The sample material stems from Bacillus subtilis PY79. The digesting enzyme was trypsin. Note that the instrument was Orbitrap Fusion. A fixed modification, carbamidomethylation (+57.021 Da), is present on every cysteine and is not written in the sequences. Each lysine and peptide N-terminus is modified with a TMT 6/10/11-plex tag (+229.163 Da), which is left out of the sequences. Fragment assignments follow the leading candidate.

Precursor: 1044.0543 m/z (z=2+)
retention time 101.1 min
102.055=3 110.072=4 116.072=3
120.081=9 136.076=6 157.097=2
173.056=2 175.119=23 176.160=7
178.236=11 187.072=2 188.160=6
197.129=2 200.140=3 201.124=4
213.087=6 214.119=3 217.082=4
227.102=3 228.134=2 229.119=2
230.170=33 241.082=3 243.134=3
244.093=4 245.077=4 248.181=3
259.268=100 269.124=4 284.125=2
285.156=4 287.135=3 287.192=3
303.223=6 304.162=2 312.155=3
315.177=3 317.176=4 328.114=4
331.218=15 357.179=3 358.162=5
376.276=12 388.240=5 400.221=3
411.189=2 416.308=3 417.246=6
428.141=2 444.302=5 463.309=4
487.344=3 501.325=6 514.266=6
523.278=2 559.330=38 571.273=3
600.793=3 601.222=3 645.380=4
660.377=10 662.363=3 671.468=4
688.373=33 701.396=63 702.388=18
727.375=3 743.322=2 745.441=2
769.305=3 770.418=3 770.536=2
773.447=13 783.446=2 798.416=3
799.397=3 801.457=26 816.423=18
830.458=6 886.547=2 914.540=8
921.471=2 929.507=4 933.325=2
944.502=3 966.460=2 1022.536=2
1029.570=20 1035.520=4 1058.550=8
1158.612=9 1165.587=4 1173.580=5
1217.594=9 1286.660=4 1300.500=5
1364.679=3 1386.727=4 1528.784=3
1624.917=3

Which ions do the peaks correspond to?
175.119 → y1 +R
304.162 → y2 +E
417.246 → y3 +L
701.396 → y6 +AVN
816.423 → y7 +N(deam)
929.507 → y8 +L
1058.550 → y9 +E
1173.580 → y10 +N(deam)
1286.660 → y11 +I
1528.784 → y13 +EI
331.218 → b1 +T
444.302 → b2 +L
559.330 → b3 +D
688.373 → b4 +E
801.457 → b5 +I
914.540 → b6 +I
1029.570 → b7 +N(deam)
1158.612 → b8 +E
1386.727 → b10 +LN(deam)
287.135 → y2-NH3
400.221 → y3-NH3
514.266 → y4-NH3
798.416 → y7-H2O
799.397 → y7-NH3
783.446 → b5-H2O
303.223 → a1
416.308 → a2
660.377 → a4
886.547 → a6
187.072 → N(deam)A internal
200.140 → NL-CO internal
201.124 → LD-CO internal
214.119 → VN internal
217.082 → DE-CO internal
228.134 → NL internal
229.119 → LD internal
243.134 → EI internal
245.077 → DE internal
285.156 → AVN internal
357.179 → NLE internal
358.162 → LDE internal
102.055 → imm. E
230.170 → whole tag

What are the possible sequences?
TLDEIIN(deam)ELN(deam)AVNLER
Estimated probability: 99%
Runners-up: none close

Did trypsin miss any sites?
No missed cleavages.

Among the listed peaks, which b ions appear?
b1, b2, b3, b4, b5, b6, b7, b8 and b10.

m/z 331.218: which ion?
The signal at m/z 331.218 corresponds to b1, namely the first residue (T), charge 1+.